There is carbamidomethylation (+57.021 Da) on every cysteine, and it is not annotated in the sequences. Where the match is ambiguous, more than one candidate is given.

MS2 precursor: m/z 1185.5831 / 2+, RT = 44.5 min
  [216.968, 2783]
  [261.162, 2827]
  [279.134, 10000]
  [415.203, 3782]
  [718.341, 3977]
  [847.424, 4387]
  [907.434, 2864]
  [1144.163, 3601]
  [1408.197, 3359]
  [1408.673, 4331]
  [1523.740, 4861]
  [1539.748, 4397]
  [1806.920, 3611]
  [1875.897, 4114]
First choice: DNVEFLLGQLGAHEPSVSPTPY [60%]
Neutral mass: 2369.152 Da
Annotation: y2 +PY at 279.13; y8 at 847.42; y15 at 1539.75; b6 at 718.34; b14 at 1523.74; b17 +PSV at 1806.92; b18-H2O at 1875.90; int(FL) at 261.16

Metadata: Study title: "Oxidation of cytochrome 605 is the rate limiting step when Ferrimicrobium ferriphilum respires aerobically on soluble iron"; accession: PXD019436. The sample is from Ferrimicrobium acidiphilum DSM 19497. Conditions of this sample: strain: DSM 19497; material: cells. Digestion of the proteins employed trypsin. Note that the data were acquired on Orbitrap Fusion with HCD fragmentation.